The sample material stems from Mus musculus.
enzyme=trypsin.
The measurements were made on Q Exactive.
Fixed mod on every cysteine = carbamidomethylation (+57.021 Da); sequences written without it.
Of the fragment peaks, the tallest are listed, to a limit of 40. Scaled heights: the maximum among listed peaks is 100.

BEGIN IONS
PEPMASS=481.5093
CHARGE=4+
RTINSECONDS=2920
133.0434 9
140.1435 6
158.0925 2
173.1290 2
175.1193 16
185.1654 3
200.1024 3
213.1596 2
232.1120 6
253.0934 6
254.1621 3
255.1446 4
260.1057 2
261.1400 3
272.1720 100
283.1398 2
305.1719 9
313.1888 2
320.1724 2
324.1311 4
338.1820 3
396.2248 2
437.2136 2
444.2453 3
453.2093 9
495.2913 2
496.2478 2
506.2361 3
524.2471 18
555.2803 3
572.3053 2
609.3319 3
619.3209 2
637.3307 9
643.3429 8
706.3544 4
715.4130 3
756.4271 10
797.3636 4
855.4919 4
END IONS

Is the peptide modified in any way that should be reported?
Negative.

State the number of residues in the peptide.
17 residues in total.

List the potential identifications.
#1 SLHDALCVLAQTVKDPR - 99%

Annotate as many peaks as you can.
imm C(cam)	133.04
y1-NH3	158.09
a2	173.13
y1	175.12
internal VL-CO	185.17
internal AQ	200.10
internal VL	213.16
internal CV-CO	232.11
internal HD	253.09
y2-H2O	254.16
y2-NH3	255.14
internal CV	260.11
y2	272.17
internal LAQ	313.19
b3-H2O	320.17
internal HDA	324.13
b3	338.18
internal LHDA	437.21
internal TVKD	444.25
b4	453.21
b5-H2O	506.24
b5	524.25
a6	609.33
b6-H2O	619.32
b6	637.33
y6	715.41
b7	797.36

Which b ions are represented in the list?
b3, b4, b5, b6 and b7.